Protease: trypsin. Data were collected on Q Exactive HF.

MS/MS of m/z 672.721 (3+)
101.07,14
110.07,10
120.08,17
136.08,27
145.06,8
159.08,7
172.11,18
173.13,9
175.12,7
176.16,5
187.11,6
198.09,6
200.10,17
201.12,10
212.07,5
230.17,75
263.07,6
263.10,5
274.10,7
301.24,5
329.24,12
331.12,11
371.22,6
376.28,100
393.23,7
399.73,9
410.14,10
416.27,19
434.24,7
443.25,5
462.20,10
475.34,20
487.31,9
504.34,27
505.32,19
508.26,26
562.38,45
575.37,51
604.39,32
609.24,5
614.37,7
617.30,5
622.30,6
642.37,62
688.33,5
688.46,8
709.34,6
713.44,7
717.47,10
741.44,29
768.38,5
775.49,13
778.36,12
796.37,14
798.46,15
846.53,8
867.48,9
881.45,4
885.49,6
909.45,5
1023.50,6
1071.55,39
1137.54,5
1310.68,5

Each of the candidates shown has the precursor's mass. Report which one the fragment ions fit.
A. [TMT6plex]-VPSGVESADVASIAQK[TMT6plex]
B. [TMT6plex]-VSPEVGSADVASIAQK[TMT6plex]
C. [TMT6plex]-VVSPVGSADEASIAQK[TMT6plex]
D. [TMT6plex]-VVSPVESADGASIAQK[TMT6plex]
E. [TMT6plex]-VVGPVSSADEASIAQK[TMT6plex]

B, [TMT6plex]-VSPEVGSADVASIAQK[TMT6plex].

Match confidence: 0.99
Interpreted peaks: 101.07 -> immonium Q, 145.06 -> internal-GS, 159.08 -> internal-SA, 172.11 -> internal-AQ-CO, 173.13 -> internal-SI-CO, 200.10 -> internal-AQ, 201.12 -> internal-SI, 230.17 -> whole tag, 274.10 -> internal-SAD, 301.24 -> a1, 329.24 -> b1, 331.12 -> internal-GSAD, 376.28 -> y1, 416.27 -> b2, 487.31 -> y2-NH3, 504.34 -> y2, 575.37 -> y3, 614.37 -> a4, 642.37 -> b4, 688.46 -> y4, 713.44 -> a5, 741.44 -> b5, 775.49 -> y5, 798.46 -> b6, 846.53 -> y6, 867.48 -> b7-H2O, 885.49 -> b7, 1071.55 -> b9, 1310.68 -> b12-H2O
Further peaks fit a co-eluting peptide: [TMT6plex]-YDGGSSINNYIVEK[TMT6plex]/3 at m/z 673.03, with 505.32 -> y2, 508.26 -> b2, 604.39 -> y3, 622.30 -> b4, 709.34 -> b5, 717.47 -> y4, 796.37 -> b6, 909.45 -> b7, 1023.50 -> b8, 1137.54 -> b9